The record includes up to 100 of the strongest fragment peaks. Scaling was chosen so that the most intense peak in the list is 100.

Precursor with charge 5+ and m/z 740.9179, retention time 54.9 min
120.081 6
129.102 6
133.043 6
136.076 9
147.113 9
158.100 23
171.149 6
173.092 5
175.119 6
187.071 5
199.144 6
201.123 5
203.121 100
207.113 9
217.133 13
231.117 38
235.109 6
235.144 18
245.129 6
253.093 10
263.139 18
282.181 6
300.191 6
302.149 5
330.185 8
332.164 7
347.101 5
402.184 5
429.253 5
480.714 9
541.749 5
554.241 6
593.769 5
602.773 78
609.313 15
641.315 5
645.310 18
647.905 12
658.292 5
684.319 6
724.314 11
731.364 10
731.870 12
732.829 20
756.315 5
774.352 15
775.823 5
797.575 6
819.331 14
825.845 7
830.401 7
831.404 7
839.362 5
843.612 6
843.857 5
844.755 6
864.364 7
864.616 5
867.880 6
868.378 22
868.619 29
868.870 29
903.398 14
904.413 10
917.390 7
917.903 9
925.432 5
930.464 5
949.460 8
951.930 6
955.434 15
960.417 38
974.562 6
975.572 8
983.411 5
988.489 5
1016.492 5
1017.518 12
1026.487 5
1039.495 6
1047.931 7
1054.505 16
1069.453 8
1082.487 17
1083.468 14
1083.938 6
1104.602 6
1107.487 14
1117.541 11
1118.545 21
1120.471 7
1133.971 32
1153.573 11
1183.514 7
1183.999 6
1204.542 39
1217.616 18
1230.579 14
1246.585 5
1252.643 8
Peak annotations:
  175.119 y1 +R
  645.310 y5
  774.352 y6 +E
  903.398 y7 +E
  960.417 y8 +G
  480.714 y8++
  1107.487 y9 +F
  554.241 y9++
  1204.542 y10 +P
  602.773 y10++
  402.184 y10+++
  775.823 y13++ +C[Carbamidomethyl]GE
  819.331 y14++ +S
  868.870 y15++ +V
  231.117 b2 +MV
  332.164 b3 +T
  593.769 y10-H2O++
  658.292 y11-H2O++
  203.121 a2
  302.149 int(PFG)
  347.101 int(C[Carbamidomethyl]GE)
  120.081 immonium F
  133.043 immonium C(cam)
Suggested sequence: MVTALGTHWHPEHFC[Carbamidomethyl]C[Carbamidomethyl]VSC[Carbamidomethyl]GEPFGEEGFHER (90%)
Monoisotopic mass: 3699.5540 Da; Precursor mass error: -0.3 ppm; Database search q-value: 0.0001; From protein: Transforming growth factor beta-1-induced transcript 1 protein (Tgfb1i1, Q62219); Order taken from the database: M1-V2, A4-C16, C19-E21, G27-E30

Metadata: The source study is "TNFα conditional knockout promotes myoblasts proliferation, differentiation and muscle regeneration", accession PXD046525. Sample origin: Mus musculus. The sample: material: primary myoblasts; genotype: floxed control (Tnf flox); time: 2 days differentiation; extract: cytoplasmic protein fraction. For digestion, trypsin was used. The instrument was Orbitrap Exploris 480, and the fragmentation method was HCD.